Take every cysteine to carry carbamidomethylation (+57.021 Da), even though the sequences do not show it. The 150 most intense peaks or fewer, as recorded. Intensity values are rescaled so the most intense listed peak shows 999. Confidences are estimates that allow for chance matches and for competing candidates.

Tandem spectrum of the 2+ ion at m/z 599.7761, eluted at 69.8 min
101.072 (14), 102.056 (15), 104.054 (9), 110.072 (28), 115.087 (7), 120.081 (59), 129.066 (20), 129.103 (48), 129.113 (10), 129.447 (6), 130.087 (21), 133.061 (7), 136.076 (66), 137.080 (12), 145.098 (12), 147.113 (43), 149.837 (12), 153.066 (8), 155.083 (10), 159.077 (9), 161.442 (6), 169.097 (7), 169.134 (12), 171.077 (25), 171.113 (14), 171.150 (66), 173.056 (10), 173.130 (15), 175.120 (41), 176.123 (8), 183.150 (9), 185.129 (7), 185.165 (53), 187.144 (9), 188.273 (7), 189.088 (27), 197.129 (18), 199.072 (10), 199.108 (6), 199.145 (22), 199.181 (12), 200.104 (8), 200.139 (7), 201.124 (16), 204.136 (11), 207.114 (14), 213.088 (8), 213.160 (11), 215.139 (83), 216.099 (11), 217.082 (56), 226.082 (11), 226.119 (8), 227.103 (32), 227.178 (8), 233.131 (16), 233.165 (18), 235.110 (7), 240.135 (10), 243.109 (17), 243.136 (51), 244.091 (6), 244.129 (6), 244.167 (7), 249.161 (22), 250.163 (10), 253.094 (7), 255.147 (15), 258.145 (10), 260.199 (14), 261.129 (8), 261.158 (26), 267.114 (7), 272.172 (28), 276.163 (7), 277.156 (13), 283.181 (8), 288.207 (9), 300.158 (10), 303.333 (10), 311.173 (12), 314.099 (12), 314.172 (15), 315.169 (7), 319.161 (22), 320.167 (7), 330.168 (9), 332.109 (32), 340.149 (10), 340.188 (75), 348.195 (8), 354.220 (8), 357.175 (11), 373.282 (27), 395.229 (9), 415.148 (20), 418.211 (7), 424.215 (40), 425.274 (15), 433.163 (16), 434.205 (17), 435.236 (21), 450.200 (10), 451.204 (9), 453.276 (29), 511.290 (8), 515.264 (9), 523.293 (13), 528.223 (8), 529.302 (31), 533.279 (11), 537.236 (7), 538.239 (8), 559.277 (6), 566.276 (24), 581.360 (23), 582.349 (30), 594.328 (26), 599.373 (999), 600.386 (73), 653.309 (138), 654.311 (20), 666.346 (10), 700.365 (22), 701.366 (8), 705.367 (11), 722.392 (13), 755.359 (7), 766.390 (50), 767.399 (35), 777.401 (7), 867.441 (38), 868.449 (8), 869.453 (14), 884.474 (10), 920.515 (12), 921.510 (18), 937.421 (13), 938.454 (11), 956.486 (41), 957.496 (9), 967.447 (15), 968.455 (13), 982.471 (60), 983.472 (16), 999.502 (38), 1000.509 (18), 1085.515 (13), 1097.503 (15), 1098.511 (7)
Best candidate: TDDTLSMYPR
Match probability: 0.99
Calculated monoisotopic mass: 1197.5336 Da; Intensity explained: 21%; Bond coverage: 9 of 9; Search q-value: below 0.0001; Measured neutral mass: 1197.538 Da; Order not fixed by the main ion series: none
Interpreted peaks: y1 at 175.12, y2 at 272.17, y3 at 435.24, y4 at 566.28, y5 at 653.31, y6 at 766.39, y7 at 867.44, y8 at 982.47, y9 at 1097.50, b2 at 217.08, b3 at 332.11, y2-NH3 at 255.15, y3-NH3 at 418.21, b2-H2O at 199.07, b3-H2O at 314.10, b4-H2O at 415.15, a2 at 189.09, internal DTL at 330.17, M immonium at 104.05, R immonium at 129.11, Y immonium at 136.08, Y immonium iso1 at 137.08, y1 iso1 at 176.12, y5 iso1 at 654.31, y6 iso1 at 767.40, y7 iso1 at 868.45, y8 iso1 at 983.47, y9 iso1 at 1098.51

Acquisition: Digestion protease: trypsin. Acquired with HCD fragmentation.